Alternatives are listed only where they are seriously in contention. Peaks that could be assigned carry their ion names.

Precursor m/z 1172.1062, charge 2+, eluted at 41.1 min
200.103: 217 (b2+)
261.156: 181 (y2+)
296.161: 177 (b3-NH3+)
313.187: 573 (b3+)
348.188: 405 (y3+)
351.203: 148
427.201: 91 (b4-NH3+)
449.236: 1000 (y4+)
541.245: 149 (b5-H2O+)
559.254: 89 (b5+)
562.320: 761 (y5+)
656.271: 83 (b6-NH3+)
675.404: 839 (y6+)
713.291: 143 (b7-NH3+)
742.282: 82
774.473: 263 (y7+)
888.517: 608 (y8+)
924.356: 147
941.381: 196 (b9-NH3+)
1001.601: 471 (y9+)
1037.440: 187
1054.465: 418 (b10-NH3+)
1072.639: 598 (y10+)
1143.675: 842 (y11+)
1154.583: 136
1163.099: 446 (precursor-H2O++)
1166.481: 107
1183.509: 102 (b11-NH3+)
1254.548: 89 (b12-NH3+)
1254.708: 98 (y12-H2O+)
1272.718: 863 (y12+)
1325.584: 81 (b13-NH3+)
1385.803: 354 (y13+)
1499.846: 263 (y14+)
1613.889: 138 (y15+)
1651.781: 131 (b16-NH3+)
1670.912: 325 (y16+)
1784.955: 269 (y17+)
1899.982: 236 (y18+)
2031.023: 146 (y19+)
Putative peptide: QALMDNGNNLEAALNVLLTSNK
Confidence in the match: confident
Modifications: none; Molecular formula: C98H167N29O35S; Monoisotopic mass: 2342.1900 Da; Precursor mass error: +3.3 ppm; Matched intensity: 94%; Protein match: Tudor domain-containing protein 3 (TDRD3, Q9H7E2); Protein positions: 214-235; Species: Homo sapiens; Neutral mass: 2342.198 Da

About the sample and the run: The sample under study is from Homo sapiens. The sample: strain: HEK293T; material: cells; treatment: control immunoprecipitation. Proteolysis was carried out with trypsin. Fragmented using HCD.